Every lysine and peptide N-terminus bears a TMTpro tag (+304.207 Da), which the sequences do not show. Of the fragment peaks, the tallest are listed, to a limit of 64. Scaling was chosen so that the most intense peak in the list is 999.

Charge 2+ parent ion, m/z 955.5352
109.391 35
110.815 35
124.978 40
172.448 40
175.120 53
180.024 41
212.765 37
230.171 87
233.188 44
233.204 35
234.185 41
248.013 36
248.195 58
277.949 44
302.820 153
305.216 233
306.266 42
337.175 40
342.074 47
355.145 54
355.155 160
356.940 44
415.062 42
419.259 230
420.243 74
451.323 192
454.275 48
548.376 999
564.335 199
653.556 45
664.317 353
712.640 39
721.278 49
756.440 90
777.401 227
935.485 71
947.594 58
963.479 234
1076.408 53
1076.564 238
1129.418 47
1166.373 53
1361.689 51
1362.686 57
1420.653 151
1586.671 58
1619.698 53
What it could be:
#1 DEDLWISAQPK, high
PTMs: only the fixed ones
Calculated mass: 1909.0442 Da
Error: +6.1 ppm
Cleavages seen: 7 of 10
Protein's organism: Mus musculus
Precursor neutral mass: 1909.056 Da
What each peak is:
  548.38 y2+
  664.32 b3+
  1076.56 b6+
  963.48 b5+
  305.22 whole tag
  777.40 b4+
  451.32 y1+
  420.24 b1+
  935.49 a5+
  947.59 y6+
  1362.69 b9+

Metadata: Biological source: Mus musculus. The sample: run type: fraction series; material: white adipose tissue; fraction: basic pH reverse phase fraction 26. For digestion, trypsin was used. The spectra come from Q Exactive HF, and fragmentation was by HCD.